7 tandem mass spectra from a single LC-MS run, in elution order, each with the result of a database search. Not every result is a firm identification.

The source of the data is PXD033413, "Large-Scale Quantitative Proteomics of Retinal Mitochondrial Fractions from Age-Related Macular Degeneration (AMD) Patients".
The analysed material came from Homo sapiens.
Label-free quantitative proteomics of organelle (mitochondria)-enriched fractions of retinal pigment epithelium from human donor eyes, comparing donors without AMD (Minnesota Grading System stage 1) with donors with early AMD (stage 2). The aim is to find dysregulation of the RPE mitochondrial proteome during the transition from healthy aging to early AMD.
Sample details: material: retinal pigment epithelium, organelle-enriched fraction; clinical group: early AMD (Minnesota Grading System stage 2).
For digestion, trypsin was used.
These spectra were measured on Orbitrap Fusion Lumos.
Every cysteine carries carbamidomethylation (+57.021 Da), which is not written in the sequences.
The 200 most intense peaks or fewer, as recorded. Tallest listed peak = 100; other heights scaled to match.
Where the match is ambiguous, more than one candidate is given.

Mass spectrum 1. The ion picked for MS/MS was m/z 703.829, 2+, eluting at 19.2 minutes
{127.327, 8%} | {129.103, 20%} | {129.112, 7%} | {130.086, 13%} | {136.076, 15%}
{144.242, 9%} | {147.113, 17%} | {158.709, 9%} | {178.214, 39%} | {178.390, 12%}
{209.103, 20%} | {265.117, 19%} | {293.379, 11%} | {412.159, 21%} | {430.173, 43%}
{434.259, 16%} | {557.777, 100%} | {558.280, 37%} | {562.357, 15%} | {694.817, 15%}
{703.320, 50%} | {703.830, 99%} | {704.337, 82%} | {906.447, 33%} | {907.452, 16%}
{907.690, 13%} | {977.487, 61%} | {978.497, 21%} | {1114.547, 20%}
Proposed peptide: YEHANDDKSSLK (0.99)
Mods: none; Intensity explained: 81%; Bond coverage: 6 of 11; Source protein: Pyridoxal-dependent decarboxylase domain-containing protein 1 (PDXDC1, Q6P996); Location: 525-536
Peak annotations: 147.113 y_1; 434.259 y_4; 562.357 y_5; 906.447 y_8; 977.487 y_9; 1114.547 y_10; 557.777 y_10^2; 430.173 b_3; 129.103 y_1-H2O; 130.086 y_1-NH3; 412.159 b_3-H2O; 265.117 a_2; 694.817 p-H2O^2; 703.830 p^2; 209.103 internal HA; 136.076 Y immonium; 558.280 y_10^2 iso1; 704.337 p^2 iso1; 907.452 y_8 iso1; 978.497 y_9 iso1

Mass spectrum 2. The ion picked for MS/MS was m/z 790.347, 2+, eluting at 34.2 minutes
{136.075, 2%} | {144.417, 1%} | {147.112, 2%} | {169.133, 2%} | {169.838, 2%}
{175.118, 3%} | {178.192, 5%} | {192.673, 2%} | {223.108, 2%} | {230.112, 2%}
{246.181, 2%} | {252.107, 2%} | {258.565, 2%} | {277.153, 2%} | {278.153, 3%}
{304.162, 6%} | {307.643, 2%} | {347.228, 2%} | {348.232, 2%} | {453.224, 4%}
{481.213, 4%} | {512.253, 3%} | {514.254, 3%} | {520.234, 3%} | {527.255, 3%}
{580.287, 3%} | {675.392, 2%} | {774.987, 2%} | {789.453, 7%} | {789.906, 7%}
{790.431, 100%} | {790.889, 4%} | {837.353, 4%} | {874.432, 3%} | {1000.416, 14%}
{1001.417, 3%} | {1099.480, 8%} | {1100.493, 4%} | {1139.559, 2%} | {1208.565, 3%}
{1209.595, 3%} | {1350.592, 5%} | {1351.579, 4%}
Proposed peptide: TQGGHVYMWGQCR (0.99)
Mods: only the fixed ones; Intensity explained: 24%; Bond coverage: 6 of 12
Peak annotations: 175.118 y_1; 520.234 y_4; 837.353 y_6; 1000.416 y_7; 1099.480 y_8; 1350.592 y_11; 230.112 b_2; 481.213 b_5; 580.287 b_6; 453.224 a_5; 136.075 Y immonium; 1001.417 y_7 iso1; 1100.493 y_8 iso1

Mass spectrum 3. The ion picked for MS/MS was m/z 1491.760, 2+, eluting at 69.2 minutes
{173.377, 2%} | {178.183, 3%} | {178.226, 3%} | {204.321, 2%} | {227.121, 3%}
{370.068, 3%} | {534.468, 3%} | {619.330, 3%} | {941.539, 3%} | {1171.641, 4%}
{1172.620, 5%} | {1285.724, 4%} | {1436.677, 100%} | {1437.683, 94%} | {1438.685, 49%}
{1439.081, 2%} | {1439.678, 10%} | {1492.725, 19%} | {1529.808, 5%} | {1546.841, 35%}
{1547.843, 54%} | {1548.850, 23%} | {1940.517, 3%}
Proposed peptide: (+42.01)-MGNTVHRTLPESAFADTLTPARLSQAR (0.60)
Peak annotations: 1546.841 y_14; 1436.677 b_13; 1529.808 y_14-NH3; 1437.683 b_13 iso1; 1438.685 b_13 iso2; 1439.678 b_13 iso3; 1547.843 y_14 iso1; 1548.850 y_14 iso2

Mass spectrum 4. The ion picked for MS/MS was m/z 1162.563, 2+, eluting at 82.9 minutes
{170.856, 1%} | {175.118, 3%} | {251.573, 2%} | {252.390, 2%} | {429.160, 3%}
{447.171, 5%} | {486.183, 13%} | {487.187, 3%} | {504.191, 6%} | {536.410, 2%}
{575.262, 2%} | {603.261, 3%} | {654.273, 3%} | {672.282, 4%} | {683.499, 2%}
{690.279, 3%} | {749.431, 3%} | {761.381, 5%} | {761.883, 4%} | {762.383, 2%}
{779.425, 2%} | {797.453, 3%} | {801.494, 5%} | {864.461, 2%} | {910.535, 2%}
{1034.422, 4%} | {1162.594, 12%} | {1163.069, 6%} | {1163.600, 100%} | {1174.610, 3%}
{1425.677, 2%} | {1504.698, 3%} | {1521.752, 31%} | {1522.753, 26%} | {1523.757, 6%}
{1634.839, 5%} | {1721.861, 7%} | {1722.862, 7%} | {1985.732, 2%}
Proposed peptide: (+42.01)-STDTGVSLPSYEEDQGSKLIR (0.90)
Mods: acetylation on the N-terminus; Intensity explained: 47%; Bond coverage: 8 of 20; Source protein: HIG1 domain family member 1A, mitochondrial (HIGD1A, Q9Y241); Location: 2-22
Peak annotations: 175.118 y_1; 801.494 y_7; 1174.610 y_10; 1521.752 y_13; 761.381 y_13^2; 1634.839 y_14; 1721.861 y_15; 447.171 b_4; 504.191 b_5; 603.261 b_6; 429.160 b_4-H2O; 486.183 b_5-H2O; 672.282 b_7-H2O; 487.187 b_5-H2O iso1; 761.883 y_13^2 iso1; 762.383 y_13^2 iso2; 1522.753 y_13 iso1; 1523.757 y_13 iso2; 1722.862 y_15 iso1

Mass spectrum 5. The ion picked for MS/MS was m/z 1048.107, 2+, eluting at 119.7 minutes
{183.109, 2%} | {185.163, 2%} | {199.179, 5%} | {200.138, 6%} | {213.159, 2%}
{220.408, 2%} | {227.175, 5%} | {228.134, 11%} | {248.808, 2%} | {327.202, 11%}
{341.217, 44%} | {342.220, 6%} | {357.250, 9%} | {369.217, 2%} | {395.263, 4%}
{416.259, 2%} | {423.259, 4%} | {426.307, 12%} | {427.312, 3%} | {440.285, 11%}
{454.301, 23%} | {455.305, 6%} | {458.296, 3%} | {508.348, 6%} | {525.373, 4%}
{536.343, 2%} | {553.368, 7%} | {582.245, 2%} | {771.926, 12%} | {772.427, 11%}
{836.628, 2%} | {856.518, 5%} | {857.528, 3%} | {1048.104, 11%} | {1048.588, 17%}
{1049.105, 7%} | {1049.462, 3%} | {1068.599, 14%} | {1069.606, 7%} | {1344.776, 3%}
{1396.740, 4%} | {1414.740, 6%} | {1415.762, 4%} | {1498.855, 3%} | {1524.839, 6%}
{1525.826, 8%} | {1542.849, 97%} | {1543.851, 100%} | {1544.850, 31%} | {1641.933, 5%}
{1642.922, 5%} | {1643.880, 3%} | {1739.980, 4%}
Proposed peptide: LLNLVPTYIPDREITPLK (0.99)
Mods: none; Intensity explained: 84%; Bond coverage: 9 of 17; Source protein: Unconventional myosin-VIIa (MYO7A, Q13402); Location: 1409-1426
Peak annotations: 357.250 y_3; 458.296 y_4; 856.518 y_7; 1068.599 y_9; 1542.849 y_13; 771.926 y_13^2; 1641.933 y_14; 227.175 b_2; 341.217 b_3; 454.301 b_4; 553.368 b_5; 1524.839 b_13; 440.285 y_4-H2O; 1525.826 y_13-NH3; 536.343 b_5-NH3; 199.179 a_2; 426.307 a_4; 525.373 a_5; 1048.104 p^2; 185.163 internal LV-CO; 200.138 internal LN-CO; 213.159 internal LV; 228.134 internal LN; 327.202 internal NLV; 342.220 b_3 iso1; 427.312 a_4 iso1; 455.305 b_4 iso1; 772.427 y_13^2 iso1; 857.528 y_7 iso1; 1069.606 y_9 iso1; 1543.851 y_13 iso1; 1544.850 y_13 iso2

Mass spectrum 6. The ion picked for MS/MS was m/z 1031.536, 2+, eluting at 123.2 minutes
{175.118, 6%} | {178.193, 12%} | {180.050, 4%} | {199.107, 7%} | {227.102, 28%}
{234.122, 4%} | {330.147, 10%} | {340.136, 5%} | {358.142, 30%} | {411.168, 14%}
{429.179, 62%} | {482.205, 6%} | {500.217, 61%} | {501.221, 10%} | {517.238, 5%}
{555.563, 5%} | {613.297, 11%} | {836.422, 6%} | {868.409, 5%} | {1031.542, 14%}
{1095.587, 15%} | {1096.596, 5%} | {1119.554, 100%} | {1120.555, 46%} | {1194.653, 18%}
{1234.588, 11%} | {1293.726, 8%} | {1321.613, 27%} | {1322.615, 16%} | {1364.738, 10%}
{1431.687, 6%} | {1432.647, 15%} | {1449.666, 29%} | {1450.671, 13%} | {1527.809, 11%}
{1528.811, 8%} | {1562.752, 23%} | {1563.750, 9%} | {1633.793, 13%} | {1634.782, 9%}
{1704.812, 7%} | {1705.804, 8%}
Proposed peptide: NFSSVYAVVSALQSSPIHR (0.90)
Mods: none; Intensity explained: 13%; Bond coverage: 6 of 18; Source protein: Ral guanine nucleotide dissociation stimulator-like 2 (RGL2, O15211); Location: 347-365
Peak annotations: 175.118 y_1; 1095.587 y_10; 1194.653 y_11; 1293.726 y_12; 1364.738 y_13; 1527.809 y_14; 868.409 b_8; 517.238 b_5-H2O; 234.122 a_2; 1096.596 y_10 iso1; 1528.811 y_14 iso1

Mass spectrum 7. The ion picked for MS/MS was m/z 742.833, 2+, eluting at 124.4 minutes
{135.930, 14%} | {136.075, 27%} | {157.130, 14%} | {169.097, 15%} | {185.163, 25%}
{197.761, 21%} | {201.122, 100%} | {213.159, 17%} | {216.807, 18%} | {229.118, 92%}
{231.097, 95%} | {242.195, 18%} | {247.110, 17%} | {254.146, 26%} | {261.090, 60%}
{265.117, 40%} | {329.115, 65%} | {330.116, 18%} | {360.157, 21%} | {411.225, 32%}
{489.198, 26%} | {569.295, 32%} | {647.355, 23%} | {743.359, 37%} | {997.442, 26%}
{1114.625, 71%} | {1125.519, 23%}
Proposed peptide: DLMEPALESAVM(+15.99)Y (0.90)
Mods: oxidation on M12; Intensity explained: 46%; Bond coverage: 4 of 12; Source protein: Rab effector MyRIP (MYRIP, Q8NFW9); Location: 847-859
Peak annotations: 329.115 y_2; 1125.519 y_10; 229.118 b_2; 360.157 b_3; 489.198 b_4; 265.117 y_2-CH4SO; 201.122 a_2; 411.225 internal EPAL; 136.075 Y immonium; 330.116 y_2 iso1